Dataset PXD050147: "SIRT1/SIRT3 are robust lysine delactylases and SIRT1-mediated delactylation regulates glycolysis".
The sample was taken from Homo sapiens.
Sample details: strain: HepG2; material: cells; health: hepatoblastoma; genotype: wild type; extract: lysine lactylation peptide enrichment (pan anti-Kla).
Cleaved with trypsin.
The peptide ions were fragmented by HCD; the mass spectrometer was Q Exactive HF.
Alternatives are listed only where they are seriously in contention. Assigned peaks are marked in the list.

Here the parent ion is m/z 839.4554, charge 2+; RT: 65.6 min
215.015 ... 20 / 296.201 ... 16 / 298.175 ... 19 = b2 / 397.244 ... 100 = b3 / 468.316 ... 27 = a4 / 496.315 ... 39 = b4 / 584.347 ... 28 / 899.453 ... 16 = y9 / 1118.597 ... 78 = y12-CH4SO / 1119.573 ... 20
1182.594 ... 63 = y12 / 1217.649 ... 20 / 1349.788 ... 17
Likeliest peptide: K[+72.0211]PVVPSVPM[+15.9949]ASPAPGR (40%)